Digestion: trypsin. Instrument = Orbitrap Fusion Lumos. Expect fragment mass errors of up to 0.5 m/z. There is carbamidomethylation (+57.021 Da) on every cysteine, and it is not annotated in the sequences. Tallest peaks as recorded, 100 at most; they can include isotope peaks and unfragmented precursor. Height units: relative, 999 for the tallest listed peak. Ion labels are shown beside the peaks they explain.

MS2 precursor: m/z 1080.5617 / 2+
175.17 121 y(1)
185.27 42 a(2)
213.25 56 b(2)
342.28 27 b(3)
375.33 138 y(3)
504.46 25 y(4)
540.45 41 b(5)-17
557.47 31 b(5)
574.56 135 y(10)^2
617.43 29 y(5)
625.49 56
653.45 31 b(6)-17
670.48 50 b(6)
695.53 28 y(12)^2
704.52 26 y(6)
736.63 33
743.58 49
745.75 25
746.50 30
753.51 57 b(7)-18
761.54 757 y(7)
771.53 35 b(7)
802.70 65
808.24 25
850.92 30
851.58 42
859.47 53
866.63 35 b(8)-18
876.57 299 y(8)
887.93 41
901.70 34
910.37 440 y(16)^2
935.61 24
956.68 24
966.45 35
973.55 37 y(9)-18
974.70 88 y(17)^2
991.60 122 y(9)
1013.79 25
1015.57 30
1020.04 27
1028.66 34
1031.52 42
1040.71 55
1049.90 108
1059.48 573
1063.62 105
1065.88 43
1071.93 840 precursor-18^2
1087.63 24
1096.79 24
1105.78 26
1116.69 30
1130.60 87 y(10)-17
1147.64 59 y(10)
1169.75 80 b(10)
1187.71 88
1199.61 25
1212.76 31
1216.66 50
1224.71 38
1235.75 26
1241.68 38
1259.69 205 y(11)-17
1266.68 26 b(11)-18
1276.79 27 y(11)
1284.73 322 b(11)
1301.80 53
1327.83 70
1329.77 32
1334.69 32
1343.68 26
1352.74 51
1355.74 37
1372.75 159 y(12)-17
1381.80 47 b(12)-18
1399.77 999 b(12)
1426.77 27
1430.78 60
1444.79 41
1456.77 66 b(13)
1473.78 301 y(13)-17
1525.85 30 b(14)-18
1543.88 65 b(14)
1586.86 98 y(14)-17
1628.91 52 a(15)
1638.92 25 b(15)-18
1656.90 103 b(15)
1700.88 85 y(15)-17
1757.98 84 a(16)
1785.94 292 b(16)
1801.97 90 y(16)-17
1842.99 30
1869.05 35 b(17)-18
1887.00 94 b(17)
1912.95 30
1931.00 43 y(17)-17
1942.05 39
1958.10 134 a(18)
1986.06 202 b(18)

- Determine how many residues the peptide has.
  Length: 19 residues.

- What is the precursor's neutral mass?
  A neutral mass of 2159.109 Da follows from (m/z − 1.00728) × 2.

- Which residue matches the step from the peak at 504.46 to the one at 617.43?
  gap=112.97; residue=leucine or isoleucine (L/I); residue mass=113.08

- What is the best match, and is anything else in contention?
  VLETNLTIERDDGSLETVR
Confidence: 0.99

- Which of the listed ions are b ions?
  b2, b3, b5, b6, b7, b10, b11, b12, b13, b14, b15, b16, b17 and b18.

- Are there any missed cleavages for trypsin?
  1 skipped, after R10.